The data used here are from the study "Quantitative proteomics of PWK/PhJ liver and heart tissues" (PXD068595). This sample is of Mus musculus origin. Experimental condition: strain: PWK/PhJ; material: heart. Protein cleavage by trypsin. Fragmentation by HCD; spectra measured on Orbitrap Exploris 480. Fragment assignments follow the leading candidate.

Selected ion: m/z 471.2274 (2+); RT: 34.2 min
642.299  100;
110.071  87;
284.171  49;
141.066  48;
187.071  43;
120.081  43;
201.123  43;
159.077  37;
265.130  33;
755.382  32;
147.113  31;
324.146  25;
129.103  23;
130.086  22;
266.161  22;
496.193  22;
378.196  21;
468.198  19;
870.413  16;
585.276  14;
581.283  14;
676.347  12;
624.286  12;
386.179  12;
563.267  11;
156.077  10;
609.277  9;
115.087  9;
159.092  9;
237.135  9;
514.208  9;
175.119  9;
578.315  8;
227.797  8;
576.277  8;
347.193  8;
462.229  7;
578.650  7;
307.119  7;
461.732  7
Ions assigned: 110.071 [imm(H)] | 129.103 [y1-H2O] | 130.086 [y1-NH3] | 147.113 [y1] | 159.077 [a2] | 159.092 [imm(W)] | 187.071 [b2] | 266.161 [y2-H2O] | 284.171 [y2] | 324.146 [WH internal] | 378.196 [y6++] | 496.193 [GDWH internal] | 585.276 [y4] | 624.286 [y5-H2O] | 642.299 [y5] | 755.382 [y6] | 870.413 [y7]
Best hit: ADLGDWHK, probability 0.99
Modified residues: none; Elemental formula: C42H60N12O13; Calculated mass: 940.4403 Da; Protein's organism: Mus musculus; Neutral mass: 940.440 Da